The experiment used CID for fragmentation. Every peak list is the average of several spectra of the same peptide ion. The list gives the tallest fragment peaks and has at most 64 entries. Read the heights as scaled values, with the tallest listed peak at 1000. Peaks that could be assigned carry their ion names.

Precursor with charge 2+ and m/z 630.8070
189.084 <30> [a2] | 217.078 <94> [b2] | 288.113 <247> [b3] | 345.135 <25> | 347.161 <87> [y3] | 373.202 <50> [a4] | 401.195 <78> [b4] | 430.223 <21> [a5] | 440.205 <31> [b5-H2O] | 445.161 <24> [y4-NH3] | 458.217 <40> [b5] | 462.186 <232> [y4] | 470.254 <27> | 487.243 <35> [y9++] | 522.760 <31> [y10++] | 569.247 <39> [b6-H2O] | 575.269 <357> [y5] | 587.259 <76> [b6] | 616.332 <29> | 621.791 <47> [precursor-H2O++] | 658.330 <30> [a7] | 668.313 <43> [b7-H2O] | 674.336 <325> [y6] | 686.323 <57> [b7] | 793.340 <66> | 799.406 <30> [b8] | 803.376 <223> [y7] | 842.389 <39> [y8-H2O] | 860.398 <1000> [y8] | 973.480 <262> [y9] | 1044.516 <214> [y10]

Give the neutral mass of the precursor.
First m/z − 1.00728, then × 2: 1259.599 Da.

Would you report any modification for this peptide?
Yes, the peptide bears deamidation on N9.

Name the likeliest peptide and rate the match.
SEALGEVLN[Deamidated]GDR - near certain

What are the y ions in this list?
y3, y4, y5, y6, y7, y8, y9 and y10.

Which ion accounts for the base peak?
That's y8 at m/z 860.398, in other words the last 8 residues (GEVLNGDR), charge 1+.